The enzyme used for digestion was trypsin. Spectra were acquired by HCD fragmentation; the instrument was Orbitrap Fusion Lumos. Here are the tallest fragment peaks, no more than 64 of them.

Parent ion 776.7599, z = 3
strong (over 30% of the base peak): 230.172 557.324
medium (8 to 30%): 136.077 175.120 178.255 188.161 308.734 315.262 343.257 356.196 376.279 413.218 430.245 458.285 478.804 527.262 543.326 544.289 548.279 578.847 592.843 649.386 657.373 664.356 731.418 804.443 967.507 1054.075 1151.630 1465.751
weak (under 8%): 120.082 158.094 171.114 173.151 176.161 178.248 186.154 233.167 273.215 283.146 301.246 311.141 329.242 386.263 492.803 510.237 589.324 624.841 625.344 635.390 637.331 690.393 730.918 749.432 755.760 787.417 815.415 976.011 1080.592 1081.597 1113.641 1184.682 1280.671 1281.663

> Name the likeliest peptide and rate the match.
[TMT6plex]-M[Oxidation]K[TMT6plex]EGQEAIYFINGPTR [99%]

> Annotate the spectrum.
120.082 -> Imm-F, 136.077 -> Imm-Y, 158.094 -> y1-17, 175.120 -> y1, 230.172 -> whole tag, 356.196 -> y3-17, 413.218 -> y4-17, 430.245 -> y4, 527.262 -> y5-17, 544.289 -> y5, 589.324 -> b6^2, 624.841 -> b7^2, 657.373 -> y6, 787.417 -> y7-17, 804.443 -> y7, 967.507 -> y8, 1080.592 -> y9, 1081.597 -> y9 isotope, 1113.641 -> b6-64, 1151.630 -> y10, 1184.682 -> b7-64, 1280.671 -> y11, 1465.751 -> y13